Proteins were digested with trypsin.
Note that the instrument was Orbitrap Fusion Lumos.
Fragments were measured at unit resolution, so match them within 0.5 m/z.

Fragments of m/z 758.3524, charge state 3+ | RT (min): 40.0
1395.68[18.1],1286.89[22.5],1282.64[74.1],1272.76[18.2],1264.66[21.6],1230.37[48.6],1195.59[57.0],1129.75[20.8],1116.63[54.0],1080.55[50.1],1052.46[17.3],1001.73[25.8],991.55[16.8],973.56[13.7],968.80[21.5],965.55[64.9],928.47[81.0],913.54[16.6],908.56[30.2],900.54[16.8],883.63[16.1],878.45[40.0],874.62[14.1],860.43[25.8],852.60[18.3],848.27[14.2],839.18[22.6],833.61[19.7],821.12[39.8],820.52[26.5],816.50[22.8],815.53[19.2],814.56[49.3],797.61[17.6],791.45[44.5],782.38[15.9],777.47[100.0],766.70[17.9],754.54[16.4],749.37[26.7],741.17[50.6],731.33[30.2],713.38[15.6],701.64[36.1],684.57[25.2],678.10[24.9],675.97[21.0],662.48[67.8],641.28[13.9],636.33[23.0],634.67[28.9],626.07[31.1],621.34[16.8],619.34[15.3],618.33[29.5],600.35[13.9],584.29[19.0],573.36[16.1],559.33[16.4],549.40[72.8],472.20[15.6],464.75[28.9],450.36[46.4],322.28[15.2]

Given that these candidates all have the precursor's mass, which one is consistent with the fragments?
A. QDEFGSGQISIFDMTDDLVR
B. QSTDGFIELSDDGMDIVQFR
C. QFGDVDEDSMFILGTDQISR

QSTDGFIELSDDGMDIVQFR, listed as B. b and y ions matched in the spectrum: 0 for A, 15 for B and 6 for C.

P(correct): 99%
Ion assignments: {"y_2": 322.28, "y_3": 450.36, "y_4": 549.40, "y_5": 662.48, "y_6": 777.47, "y_7": 908.56, "y_8": 965.55, "y_9": 1080.55, "y_10": 1195.59, "y_11": 1282.64, "y_12": 1395.68, "b_6": 636.33, "b_7": 749.37, "b_8": 878.45, "b_9": 991.55, "y_11-H2O": 1264.66, "b_5-NH3": 472.20, "b_6-H2O": 618.33, "b_8-H2O": 860.43, "b_9-H2O": 973.56, "b_15-H2O²⁺": 797.61}